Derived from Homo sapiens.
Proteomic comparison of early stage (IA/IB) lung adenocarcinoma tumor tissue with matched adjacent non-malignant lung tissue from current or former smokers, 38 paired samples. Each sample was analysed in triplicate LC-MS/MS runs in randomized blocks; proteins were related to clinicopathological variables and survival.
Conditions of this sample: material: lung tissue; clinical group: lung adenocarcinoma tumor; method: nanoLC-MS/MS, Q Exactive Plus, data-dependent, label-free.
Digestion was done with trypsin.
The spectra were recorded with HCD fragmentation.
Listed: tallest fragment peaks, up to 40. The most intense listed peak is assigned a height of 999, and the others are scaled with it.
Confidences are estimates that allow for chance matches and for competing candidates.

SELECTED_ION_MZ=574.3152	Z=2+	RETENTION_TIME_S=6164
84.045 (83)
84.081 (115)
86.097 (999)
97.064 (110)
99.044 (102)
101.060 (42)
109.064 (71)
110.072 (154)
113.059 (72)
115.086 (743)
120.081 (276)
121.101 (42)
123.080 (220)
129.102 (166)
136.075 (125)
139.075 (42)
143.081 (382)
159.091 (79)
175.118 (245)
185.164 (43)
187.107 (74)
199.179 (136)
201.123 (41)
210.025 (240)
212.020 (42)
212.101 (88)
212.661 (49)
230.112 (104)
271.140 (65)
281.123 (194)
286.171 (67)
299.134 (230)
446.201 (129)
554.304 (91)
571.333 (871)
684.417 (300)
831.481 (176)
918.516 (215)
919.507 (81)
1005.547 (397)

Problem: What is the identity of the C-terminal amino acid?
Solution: Arginine, written R.

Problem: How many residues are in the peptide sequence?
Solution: 9 residues long.

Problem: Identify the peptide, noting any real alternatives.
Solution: (+43.01)-VSSFLPWIR
Posterior probability: 0.99

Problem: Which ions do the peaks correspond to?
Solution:
175.118: y1+
571.333: y4+
286.171: y4++
684.417: y5+
831.481: y6+
918.516: y7+
1005.547: y8+
143.081: b1+
230.112: b2+
554.304: y4-NH3+
212.101: b2-H2O+
299.134: b3-H2O+
446.201: b4-H2O+
115.086: a1+
86.097: immonium L/I
120.081: immonium F
159.091: immonium W